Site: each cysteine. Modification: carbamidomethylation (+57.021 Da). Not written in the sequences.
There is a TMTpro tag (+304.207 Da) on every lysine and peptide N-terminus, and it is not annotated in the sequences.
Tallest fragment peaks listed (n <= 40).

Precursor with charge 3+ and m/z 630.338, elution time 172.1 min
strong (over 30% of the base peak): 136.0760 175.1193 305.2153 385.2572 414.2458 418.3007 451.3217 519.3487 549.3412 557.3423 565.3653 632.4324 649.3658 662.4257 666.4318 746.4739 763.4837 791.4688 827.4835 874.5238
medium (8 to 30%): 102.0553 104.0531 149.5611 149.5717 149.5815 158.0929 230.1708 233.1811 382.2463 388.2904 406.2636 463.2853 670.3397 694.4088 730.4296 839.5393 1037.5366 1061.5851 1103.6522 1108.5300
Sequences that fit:
1. LMIEMDGTENK (confident)
Modifications: only the fixed ones
Share of listed intensity explained: 35%
Bond coverage: 8 of 10
Order not fixed by the main ion series: M5-D6, G7-T8
Assignments: 451.3217 is y1 | 565.3653 is y2 | 694.4088 is y3 | 418.3007 is b1 | 549.3412 is b2 | 662.4257 is b3 | 791.4688 is b4 | 1037.5366 is b6 | 102.0553 is imm. E | 104.0531 is imm. M | 305.2153 is whole tag

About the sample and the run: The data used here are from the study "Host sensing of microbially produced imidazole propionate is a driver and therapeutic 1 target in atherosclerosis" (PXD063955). Taxon: Mus musculus. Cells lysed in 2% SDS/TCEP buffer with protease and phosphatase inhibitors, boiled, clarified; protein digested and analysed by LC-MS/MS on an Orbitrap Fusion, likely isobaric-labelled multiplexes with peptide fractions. Protease: trypsin. The instrument in this experiment was Orbitrap Fusion; ions were fragmented by HCD.